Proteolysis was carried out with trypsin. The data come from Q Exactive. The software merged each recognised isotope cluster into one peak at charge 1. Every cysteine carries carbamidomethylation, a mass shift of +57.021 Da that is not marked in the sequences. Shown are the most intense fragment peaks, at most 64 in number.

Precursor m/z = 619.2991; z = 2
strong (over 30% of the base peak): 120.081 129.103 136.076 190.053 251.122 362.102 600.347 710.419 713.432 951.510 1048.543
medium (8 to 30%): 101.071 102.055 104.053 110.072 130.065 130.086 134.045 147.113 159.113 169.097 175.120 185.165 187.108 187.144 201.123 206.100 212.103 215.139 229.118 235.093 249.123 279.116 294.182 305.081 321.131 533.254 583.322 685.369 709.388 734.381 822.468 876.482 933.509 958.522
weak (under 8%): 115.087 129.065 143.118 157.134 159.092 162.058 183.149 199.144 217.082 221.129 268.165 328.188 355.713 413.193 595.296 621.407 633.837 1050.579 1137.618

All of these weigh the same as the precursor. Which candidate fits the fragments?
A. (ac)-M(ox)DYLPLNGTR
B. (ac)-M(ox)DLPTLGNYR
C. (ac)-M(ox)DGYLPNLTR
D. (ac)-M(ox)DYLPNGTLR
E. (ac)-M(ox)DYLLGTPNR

(C)
Matched fragment ions of the b and y series: 5 for A, 5 for B, 8 for C, 5 for D and 5 for E.

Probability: 99%
Marked peaks:
ion	m/z
imm. M	104.053
imm. Y	136.076
a1	162.058
y1	175.120
b1	190.053
b2	305.081
b3	362.102
y5-17	583.322
y5	600.347
y6	713.432
y8	933.509
y9	1048.543